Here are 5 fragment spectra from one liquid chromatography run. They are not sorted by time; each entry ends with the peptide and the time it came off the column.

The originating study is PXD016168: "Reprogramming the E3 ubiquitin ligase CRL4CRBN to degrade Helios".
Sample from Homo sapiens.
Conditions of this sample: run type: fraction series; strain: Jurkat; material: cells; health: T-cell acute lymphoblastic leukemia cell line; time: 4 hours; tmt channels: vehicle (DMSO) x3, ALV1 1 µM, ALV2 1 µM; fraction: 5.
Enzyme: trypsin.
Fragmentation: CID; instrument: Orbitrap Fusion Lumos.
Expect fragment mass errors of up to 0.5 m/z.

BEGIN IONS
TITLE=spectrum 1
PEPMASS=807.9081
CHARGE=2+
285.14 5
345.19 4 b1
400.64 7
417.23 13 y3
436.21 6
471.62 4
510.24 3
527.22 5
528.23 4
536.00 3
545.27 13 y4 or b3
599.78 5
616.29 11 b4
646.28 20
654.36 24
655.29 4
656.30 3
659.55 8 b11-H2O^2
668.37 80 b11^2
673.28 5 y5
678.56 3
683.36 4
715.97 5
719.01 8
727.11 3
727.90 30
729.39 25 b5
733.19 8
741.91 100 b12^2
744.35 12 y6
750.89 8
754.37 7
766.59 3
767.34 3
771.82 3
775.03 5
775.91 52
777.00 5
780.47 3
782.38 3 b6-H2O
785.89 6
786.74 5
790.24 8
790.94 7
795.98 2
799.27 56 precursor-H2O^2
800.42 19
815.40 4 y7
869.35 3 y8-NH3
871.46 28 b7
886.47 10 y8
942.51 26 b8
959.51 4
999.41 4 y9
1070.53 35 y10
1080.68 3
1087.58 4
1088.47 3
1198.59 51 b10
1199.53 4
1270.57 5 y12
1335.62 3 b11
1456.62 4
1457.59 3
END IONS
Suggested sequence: (tmt)-DAEALAAAQQHFN
Confidence: very high, 99%
RT (min): 64.5

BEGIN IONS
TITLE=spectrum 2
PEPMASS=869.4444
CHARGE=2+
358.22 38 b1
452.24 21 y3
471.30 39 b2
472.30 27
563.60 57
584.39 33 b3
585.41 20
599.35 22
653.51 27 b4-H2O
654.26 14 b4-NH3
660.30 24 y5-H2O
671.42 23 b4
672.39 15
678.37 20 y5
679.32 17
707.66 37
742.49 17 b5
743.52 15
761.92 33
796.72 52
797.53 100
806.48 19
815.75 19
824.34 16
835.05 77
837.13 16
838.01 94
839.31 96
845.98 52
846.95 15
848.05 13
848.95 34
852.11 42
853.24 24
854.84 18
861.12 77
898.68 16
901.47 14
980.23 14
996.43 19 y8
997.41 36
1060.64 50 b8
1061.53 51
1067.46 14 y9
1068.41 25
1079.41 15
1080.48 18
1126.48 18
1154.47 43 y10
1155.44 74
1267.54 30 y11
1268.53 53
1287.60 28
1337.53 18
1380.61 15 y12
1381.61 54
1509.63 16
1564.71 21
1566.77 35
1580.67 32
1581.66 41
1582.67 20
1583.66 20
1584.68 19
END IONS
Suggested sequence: (tmt)-QLLSASAC(cam)PEYNR
Confidence: very high, 99%
RT (min): 53.4

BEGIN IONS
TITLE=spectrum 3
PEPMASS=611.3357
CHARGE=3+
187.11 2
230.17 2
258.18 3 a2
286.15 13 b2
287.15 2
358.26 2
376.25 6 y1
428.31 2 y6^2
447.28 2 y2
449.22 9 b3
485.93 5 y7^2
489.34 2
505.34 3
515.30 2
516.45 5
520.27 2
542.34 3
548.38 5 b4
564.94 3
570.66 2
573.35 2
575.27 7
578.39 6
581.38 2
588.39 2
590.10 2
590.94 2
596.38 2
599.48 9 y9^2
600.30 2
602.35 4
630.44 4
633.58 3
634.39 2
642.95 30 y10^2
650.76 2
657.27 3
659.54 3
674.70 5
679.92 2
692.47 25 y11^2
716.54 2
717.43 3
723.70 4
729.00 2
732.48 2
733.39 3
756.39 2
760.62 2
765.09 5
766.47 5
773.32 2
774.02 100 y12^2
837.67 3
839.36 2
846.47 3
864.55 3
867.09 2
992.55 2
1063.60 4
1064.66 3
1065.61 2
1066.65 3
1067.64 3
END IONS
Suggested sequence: VWYVSNIDGTHIAK(tmt)
Confidence: very high, 99%
RT (min): 88.9

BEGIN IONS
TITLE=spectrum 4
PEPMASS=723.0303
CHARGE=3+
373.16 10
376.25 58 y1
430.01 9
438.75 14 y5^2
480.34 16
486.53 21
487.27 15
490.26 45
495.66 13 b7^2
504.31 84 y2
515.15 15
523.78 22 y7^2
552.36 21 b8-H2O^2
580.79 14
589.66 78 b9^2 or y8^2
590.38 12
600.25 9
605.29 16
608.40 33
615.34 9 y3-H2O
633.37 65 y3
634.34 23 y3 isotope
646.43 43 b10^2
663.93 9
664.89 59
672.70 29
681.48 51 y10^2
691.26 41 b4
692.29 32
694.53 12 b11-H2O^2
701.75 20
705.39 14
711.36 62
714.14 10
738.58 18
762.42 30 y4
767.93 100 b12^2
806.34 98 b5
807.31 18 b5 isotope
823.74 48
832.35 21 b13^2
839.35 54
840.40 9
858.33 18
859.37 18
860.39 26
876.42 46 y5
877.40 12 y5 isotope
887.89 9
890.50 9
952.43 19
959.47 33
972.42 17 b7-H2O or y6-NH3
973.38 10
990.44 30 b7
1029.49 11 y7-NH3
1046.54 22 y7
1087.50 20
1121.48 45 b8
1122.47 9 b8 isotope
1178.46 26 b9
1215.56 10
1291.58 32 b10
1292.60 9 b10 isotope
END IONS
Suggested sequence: (tmt)-TSC(cam)IDPSMGLNEEQK(tmt)
Confidence: very high, 99%
RT (min): 76.8

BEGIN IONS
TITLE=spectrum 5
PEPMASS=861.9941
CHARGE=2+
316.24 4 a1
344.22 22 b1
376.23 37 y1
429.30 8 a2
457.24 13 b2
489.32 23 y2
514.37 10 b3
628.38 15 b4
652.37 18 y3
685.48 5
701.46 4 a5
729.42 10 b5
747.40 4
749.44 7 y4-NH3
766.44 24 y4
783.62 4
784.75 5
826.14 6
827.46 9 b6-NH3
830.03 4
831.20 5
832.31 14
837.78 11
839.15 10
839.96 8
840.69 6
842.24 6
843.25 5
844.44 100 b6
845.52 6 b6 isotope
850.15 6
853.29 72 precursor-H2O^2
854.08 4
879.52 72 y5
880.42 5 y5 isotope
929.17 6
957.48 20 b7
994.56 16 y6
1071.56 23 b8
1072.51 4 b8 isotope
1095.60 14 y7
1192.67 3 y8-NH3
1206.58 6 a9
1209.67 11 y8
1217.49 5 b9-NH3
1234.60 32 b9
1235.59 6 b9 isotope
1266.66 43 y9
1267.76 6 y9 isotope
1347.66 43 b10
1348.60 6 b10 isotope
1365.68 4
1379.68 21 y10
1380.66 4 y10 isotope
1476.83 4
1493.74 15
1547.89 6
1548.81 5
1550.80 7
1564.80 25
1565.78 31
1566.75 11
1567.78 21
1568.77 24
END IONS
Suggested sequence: (tmt)-NLGNTDINYIK(tmt)
Confidence: very high, 99%
RT (min): 94.1